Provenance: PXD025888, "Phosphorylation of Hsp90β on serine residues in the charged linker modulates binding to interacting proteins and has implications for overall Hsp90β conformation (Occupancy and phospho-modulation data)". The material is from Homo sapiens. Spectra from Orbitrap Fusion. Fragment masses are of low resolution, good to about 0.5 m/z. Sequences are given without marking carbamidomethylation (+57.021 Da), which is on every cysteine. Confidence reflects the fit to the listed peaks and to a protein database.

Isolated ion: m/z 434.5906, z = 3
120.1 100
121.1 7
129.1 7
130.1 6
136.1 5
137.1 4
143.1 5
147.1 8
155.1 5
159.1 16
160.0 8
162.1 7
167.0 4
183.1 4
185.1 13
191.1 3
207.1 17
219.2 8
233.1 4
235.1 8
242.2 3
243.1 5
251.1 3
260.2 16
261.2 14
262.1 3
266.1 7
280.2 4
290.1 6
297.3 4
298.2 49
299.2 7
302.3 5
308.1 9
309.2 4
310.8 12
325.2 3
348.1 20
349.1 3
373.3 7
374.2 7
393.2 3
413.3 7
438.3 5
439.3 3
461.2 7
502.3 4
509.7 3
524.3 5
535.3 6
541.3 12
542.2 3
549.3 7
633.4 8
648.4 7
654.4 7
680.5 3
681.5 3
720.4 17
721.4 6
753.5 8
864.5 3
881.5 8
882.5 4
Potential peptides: {"LGLHQVLQDLR[Label:13C(6)15N(4)]": "99%"}
Mods: a heavy SILAC label on R11
Monoisotopic mass: 1300.7491 Da
Precursor mass error: +0.7 ppm
Share of listed intensity explained: 26%
Bond coverage: 7 of 10
Matched peaks:
120.1 100 unassigned
121.1 7 unassigned
129.1 7 unassigned
130.1 6 unassigned
136.1 5 unassigned
137.1 4 unassigned
143.1 5 a2
147.1 8 unassigned
155.1 5 unassigned
159.1 16 unassigned
160.0 8 unassigned
162.1 7 unassigned
167.0 4 unassigned
183.1 4 unassigned
185.1 13 y1
191.1 3 unassigned
207.1 17 y3 2+
219.2 8 unassigned
233.1 4 unassigned
235.1 8 unassigned
242.2 3 unassigned
243.1 5 unassigned
251.1 3 unassigned
260.2 16 unassigned
261.2 14 unassigned
262.1 3 unassigned
266.1 7 unassigned
280.2 4 y2-H2O
290.1 6 unassigned
297.3 4 unassigned
298.2 49 y2
299.2 7 unassigned
302.3 5 unassigned
308.1 9 unassigned
309.2 4 unassigned
310.8 12 unassigned
325.2 3 unassigned
348.1 20 unassigned
349.1 3 unassigned
373.3 7 unassigned
374.2 7 unassigned
393.2 3 unassigned
413.3 7 y3
438.3 5 unassigned
439.3 3 unassigned
461.2 7 unassigned
502.3 4 unassigned
509.7 3 unassigned
524.3 5 unassigned
535.3 6 unassigned
541.3 12 y4
542.2 3 y4 isotope
549.3 7 b5
633.4 8 unassigned
648.4 7 b6
654.4 7 y5
680.5 3 unassigned
681.5 3 unassigned
720.4 17 unassigned
721.4 6 unassigned
753.5 8 y6
864.5 3 unassigned
881.5 8 y7
882.5 4 y7 isotope